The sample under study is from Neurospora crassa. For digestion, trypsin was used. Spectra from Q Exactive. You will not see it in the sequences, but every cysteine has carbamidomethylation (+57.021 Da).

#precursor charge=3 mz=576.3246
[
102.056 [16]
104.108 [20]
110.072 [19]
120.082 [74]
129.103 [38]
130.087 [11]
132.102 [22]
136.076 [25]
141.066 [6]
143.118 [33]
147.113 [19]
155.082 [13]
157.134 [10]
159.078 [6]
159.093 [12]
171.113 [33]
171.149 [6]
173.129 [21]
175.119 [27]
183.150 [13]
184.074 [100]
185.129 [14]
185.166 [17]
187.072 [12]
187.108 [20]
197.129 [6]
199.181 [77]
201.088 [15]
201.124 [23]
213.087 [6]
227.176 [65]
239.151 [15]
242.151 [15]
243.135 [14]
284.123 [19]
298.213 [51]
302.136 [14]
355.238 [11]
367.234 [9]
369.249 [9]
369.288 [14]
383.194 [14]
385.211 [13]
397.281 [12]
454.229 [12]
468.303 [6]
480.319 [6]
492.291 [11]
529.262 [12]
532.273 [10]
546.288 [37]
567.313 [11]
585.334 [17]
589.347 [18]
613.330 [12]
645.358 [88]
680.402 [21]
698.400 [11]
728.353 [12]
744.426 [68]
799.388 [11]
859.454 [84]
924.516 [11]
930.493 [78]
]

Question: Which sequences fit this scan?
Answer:
  LLAVAETVADVVREEL - 0.99

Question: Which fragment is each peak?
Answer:
* 132.102 = y1+ +L
* 546.288 = y4+ +REE
* 645.358 = y5+ +V
* 744.426 = y6+ +V
* 859.454 = y7+ +D
* 930.493 = y8+ +A
* 227.176 = b2+ +LL
* 298.213 = b3+ +A
* 397.281 = b4+ +V
* 243.135 = y2-H2O+
* 529.262 = y4-NH3+
* 680.402 = b7-H2O+
* 199.181 = a2+
* 369.288 = a4+
* 143.118 = int. AV-CO
* 157.134 = int. LA-CO
* 159.078 = int. AD-CO
* 171.113 = int. AV
* 173.129 = int. TV-CO
* 185.129 = int. LA
* 187.072 = int. AD
* 201.088 = int. AE
* 201.124 = int. TV
* 242.151 = int. AVA
* 284.123 = int. AET-H2O
* 302.136 = int. AET
* 385.211 = int. VADV
* 102.056 = imm(E)

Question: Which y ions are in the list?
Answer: y1, y4, y5, y6, y7 and y8.

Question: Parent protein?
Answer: Glutamyl-tRNA(Gln) amidotransferase subunit A, mitochondrial (NCU00660, Q7SHZ2), residues 527 to 542.